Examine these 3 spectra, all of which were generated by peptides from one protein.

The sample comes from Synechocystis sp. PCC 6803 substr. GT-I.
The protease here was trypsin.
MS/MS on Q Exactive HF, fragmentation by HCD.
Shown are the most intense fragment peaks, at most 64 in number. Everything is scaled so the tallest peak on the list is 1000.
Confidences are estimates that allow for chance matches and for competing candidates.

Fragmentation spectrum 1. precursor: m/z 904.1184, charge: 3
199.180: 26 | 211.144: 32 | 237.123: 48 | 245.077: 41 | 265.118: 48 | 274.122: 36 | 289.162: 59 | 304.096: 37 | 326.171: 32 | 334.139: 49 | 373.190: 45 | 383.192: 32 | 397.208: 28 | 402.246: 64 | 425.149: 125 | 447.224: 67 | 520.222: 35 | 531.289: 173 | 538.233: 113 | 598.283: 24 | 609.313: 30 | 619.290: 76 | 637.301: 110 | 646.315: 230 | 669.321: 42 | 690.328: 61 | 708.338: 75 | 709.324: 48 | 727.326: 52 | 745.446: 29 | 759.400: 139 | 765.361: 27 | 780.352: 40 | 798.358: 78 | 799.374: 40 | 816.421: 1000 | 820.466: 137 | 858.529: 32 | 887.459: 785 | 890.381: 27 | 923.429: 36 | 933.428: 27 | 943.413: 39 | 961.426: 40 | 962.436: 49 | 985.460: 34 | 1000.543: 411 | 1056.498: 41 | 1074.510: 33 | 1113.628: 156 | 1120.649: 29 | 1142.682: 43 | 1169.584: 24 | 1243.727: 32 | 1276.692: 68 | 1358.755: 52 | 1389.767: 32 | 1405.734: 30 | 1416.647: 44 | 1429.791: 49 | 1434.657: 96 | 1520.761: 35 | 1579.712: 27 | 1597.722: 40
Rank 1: TYC(cam)LVAGGTGPLDEYLIAGIDEINR - high, 99%
Fragment annotation:
y2+: 289.162
y3+: 402.246
y4+: 531.289
y5+: 646.315
y6+: 759.400
y7+: 816.421
y8+: 887.459
y9+: 1000.543
y10+: 1113.628
y11+: 1276.692
y12+: 1405.734
y13+: 1520.761
b2+: 265.118
b3+: 425.149
b4+: 538.233
b5+: 637.301
b6+: 708.338
b7+: 765.361
b9+: 923.429
b14+: 1434.657
b15+: 1597.722
b4-H2O+: 520.222
b5-H2O+: 619.290
b6-H2O+: 690.328
b10-H2O+: 962.436
b14-H2O+: 1416.647
b15-H2O+: 1579.712
a2+: 237.123
internal PL: 211.144
internal DE: 245.077
internal C(cam)L: 274.122
internal PLD: 326.171
internal C(cam)LV: 373.190
internal GPLD: 383.192

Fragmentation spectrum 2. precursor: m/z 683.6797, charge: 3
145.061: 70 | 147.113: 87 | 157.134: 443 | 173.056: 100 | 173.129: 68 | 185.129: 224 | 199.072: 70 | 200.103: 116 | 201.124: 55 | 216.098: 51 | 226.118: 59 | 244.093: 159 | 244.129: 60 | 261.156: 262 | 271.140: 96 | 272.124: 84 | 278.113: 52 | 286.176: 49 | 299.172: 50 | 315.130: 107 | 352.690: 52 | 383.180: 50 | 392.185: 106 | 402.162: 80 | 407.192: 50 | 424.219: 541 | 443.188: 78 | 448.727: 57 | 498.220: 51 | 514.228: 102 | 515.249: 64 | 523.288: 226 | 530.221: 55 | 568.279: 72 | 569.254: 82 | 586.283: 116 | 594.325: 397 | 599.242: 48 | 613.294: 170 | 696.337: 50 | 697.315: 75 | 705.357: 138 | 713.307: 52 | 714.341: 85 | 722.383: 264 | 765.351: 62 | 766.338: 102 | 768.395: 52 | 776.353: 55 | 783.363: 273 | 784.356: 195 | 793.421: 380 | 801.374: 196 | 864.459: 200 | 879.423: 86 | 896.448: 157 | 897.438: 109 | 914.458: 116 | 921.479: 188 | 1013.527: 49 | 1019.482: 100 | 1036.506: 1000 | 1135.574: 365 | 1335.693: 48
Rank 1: ALTDNAQSLVN(deam)GAAQAVYNK - high, 99%
Fragment annotation:
y1+: 147.113
y2+: 261.156
y3+: 424.219
y4+: 523.288
y5+: 594.325
y6+: 722.383
y7+: 793.421
y8+: 864.459
y9+: 921.479
y10+: 1036.506
y11+: 1135.574
y13+: 1335.693
b2+: 185.129
b3+: 286.176
b5+: 515.249
b6+: 586.283
b7+: 714.341
b8+: 801.374
b9+: 914.458
b10+: 1013.527
y2-NH3+: 244.129
y3-NH3+: 407.192
y6-NH3+: 705.357
y10-NH3+: 1019.482
b5-NH3+: 498.220
b6-H2O+: 568.279
b6-NH3+: 569.254
b7-H2O+: 696.337
b7-NH3+: 697.315
b8-H2O+: 783.363
b9-H2O+: 896.448
b9-NH3+: 897.438
a2+: 157.134
internal N(deam)G-CO: 145.061
internal N(deam)G: 173.056
internal SL-CO: 173.129
internal AQ: 200.103
internal SL: 201.124
internal QS: 216.098
internal N(deam)GA: 244.093
internal AAQ: 271.140
internal VN(deam)G: 272.124
internal YN: 278.113
internal QAV: 299.172
internal N(deam)GAA: 315.130
internal TDNA: 402.162

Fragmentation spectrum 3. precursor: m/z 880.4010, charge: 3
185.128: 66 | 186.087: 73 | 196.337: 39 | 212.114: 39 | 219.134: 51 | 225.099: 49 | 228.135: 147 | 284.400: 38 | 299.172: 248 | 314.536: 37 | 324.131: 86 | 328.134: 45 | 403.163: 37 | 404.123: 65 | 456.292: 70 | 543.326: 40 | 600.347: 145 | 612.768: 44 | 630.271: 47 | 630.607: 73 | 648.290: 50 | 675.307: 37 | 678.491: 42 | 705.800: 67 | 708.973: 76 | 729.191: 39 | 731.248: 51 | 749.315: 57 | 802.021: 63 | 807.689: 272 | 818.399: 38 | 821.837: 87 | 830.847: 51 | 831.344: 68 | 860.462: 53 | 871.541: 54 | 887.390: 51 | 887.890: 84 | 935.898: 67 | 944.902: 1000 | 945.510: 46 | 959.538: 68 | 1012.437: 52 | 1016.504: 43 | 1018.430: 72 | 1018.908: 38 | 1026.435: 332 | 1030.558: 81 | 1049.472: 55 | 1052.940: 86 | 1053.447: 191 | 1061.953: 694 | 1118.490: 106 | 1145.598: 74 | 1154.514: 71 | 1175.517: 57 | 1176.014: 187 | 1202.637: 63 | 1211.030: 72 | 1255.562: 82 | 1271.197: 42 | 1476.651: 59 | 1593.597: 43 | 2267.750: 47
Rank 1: AN(deam)HGLSGDARDEAN(deam)SYLDYAINALS - fairly high, 85%
Fragment annotation:
y2+: 219.134
b3+: 324.131
b12++: 612.768
b13++: 648.290
b14++: 705.800
b15++: 749.315
b16++: 830.847
b17++: 887.390
b18++: 944.902
b19++: 1026.435
b20++: 1061.953
b21++: 1118.490
b22++: 1175.517
b23++: 1211.030
b16-H2O++: 821.837
b18-H2O++: 935.898
b20-H2O++: 1052.940
b20-NH3++: 1053.447
internal AI: 185.128
internal NA: 186.087
internal IN: 228.135
internal AIN: 299.172
b16++ M+1: 831.344
b17++ M+1: 887.890

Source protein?
C-phycocyanin alpha subunit (cpcA, Q54715).

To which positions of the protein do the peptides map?
ALTDNAQSLVNGAAQAVYNK (43-62), TYCLVAGGTGPLDEYLIAGIDEINR (96-120), ANHGLSGDARDEANSYLDYAINALS (138-162).

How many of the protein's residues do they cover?
70 of its 162 residues (43%).